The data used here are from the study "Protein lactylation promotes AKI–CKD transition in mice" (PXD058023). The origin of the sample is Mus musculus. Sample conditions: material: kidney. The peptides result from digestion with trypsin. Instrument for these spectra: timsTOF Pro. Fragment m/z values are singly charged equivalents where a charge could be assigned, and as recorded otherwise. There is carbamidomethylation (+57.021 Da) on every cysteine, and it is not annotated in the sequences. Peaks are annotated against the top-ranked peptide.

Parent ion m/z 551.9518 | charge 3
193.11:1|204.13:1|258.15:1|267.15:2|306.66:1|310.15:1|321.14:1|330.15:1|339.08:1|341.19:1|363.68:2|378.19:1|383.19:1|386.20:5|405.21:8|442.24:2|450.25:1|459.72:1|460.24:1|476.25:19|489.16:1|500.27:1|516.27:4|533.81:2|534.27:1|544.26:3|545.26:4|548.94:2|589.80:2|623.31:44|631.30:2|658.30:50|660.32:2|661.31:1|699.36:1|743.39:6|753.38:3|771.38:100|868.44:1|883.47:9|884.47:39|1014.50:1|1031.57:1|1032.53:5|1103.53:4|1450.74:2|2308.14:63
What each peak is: [(204.13, "y2"), (405.21, "y5"), (476.25, "y6"), (623.31, "y7"), (883.47, "y9"), (442.24, "y9(2+)"), (310.15, "b3"), (544.26, "b5"), (658.30, "b6"), (771.38, "b7"), (386.20, "b7(2+)"), (884.47, "b8"), (516.27, "b9(2+)"), (589.80, "b10(2+)"), (1450.74, "b14"), (699.36, "y14-H2O(2+)"), (321.14, "b6-NH3(2+)"), (753.38, "b7-H2O"), (1014.50, "b9-NH3"), (660.32, "b12-NH3(2+)"), (743.39, "a7")]
First choice: THAAYNLLFFASGGGK
Confidence: very strong, 99%
Mods: none
Calculated monoisotopic mass: 1652.8311 Da
Protein: BOS complex subunit NCLN (Ncln, Q8VCM8)
Position in protein: 264-279
Organism: Mus musculus
Precursor neutral mass: 1652.834 Da
Order not fixed by the main ion series: T1-A3, A4-Y5, S12-G14, G15-K16